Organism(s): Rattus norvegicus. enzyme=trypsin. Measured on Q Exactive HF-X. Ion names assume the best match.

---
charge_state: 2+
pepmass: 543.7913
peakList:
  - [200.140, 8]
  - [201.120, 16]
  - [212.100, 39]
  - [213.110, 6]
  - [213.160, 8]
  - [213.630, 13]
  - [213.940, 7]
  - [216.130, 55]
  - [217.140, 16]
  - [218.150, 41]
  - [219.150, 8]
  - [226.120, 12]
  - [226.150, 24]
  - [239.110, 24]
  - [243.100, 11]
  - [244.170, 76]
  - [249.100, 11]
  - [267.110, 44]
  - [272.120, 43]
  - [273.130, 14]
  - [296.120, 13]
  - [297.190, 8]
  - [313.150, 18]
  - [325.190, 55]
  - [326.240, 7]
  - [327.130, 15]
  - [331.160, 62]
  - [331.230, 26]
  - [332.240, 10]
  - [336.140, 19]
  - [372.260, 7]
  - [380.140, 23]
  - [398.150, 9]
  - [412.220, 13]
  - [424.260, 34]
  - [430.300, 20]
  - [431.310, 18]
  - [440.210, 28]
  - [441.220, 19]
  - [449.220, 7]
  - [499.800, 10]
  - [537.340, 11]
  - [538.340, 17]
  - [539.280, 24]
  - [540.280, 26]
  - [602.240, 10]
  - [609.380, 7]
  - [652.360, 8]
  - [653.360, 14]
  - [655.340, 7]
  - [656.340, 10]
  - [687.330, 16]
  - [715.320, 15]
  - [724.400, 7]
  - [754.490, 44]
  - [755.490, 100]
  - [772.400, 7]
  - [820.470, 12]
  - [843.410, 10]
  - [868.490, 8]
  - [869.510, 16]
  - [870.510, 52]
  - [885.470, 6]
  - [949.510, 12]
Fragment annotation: 244.170 y2 +PK; 372.260 y3 +K; 820.470 y7; 949.510 y8 +E; 267.110 b2 +HE; 398.150 b3 +M; 602.240 b5 +FG; 715.320 b6 +L; 843.410 b7 +K; 249.100 b2-H2O; 380.140 b3-H2O; 239.110 a2; 687.330 a6
Ranked matches:
#1 HEMFGLKPK [99%]
Formula: C50H79N13O12S | Precursor error: -1.0 ppm | Cleavages seen: 6 of 8 | Source protein: Flavin-containing monooxygenase 5 (Fmo5, Q8K4C0) | Protein's organism: Rattus norvegicus | Termini: one end was not made by the enzyme